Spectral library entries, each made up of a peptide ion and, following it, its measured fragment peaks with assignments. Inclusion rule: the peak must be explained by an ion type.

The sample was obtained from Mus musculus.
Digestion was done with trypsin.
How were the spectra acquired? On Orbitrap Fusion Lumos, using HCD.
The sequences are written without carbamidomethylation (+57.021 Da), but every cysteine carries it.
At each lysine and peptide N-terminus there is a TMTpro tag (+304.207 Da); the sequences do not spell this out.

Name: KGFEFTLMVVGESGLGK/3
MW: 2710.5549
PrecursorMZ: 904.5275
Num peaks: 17
120.08 161 Imm-F
305.21 689 cleaved tag
451.32 691 y1+
490.33 189 y2-H2O+
508.34 431 y2+
535.83 142 b4++
609.37 114 b5++
650.88 232 b6-H2O++
659.89 808 b6++
678.45 218 y4+
707.42 192 b7-H2O++
716.43 999 b7++
765.48 179 y5+
781.95 560 b8++
831.48 307 b9++
951.55 256 y7+
1050.61 161 y8+
How sure: confident

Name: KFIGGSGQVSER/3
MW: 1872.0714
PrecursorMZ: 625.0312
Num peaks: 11
175.12 738 y1+
305.21 378 cleaved tag
369.26 368 b1++
442.80 364 b2++
499.34 253 b3++
556.36 123 b5++
628.39 126 b7++
692.42 464 b8++
876.42 999 y9+
989.50 415 y10+
1136.57 809 y11+
How sure: confident

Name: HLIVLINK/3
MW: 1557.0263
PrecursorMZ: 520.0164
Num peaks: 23
110.07 62 Imm-H
185.17 72 internal IV-CO
199.18 112 internal LI-CO
213.16 66 internal IV
221.64 167 b1++
227.18 36 internal LI
278.18 682 b2++
305.21 182 cleaved tag
334.72 999 b3++
384.26 642 b4++
414.28 72 a1+
442.27 859 b1+
451.32 335 y1+
527.36 56 a2+
548.34 108 y2-NH3+
555.36 844 b2+
565.36 866 y2+
640.45 36 a3+
668.44 356 b3+
678.45 397 y3+
767.51 204 b4+
791.53 166 y4+
890.60 64 y5+
How sure: confident

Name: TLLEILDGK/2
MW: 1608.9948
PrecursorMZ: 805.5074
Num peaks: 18
243.13 98 internal LE
305.21 346 cleaved tag
406.26 521 b1+
451.32 423 y1+
501.34 110 b2-H2O+
508.34 999 y2+
519.35 497 b2+
623.37 399 y3+
632.43 349 b3+
733.48 135 a4+
736.45 308 y4+
761.47 987 b4+
849.54 232 y5+
874.56 489 b5+
978.58 167 y6+
987.64 329 b6+
1091.66 170 y7+
1102.67 532 b7+
How sure: confident